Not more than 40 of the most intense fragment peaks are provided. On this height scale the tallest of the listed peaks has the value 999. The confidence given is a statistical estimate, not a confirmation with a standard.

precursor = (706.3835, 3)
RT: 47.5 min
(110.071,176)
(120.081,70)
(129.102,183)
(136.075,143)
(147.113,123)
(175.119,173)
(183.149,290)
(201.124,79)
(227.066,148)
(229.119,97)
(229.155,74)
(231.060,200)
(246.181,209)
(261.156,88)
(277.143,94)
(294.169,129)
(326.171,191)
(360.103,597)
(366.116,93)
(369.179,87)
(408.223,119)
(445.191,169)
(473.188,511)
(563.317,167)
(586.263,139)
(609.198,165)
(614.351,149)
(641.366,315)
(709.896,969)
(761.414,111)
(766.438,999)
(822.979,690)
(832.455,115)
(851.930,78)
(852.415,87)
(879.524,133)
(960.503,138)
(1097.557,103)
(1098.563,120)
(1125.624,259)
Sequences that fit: {"(+42.01)-SDDLLIHRPPVAGESLSLR": "near certain"}
Calculated mass: 2116.1277 Da
Bond coverage: 9 of 18
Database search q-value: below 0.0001
Precursor neutral mass: 2116.129 Da
Order not fixed by the main ion series: S1-D3, P9-V11, G13-L18
Annotated peaks: 175.119 = y1 | 761.414 = y7 | 832.455 = y8 | 1125.624 = y11 | 563.317 = y11^2 | 641.366 = y12^2 | 709.896 = y13^2 | 766.438 = y14^2 | 822.979 = y15^2 | 879.524 = y16^2 | 360.103 = b3 | 473.188 = b4 | 227.066 = b2-H2O | 445.191 = a4 | 201.124 = int. SL | 229.119 = int. DL | 231.060 = int. DD | 294.169 = int. HR | 110.071 = H immonium

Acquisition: For digestion, trypsin was used. Fragment spectra were generated by HCD and measured on Q Exactive.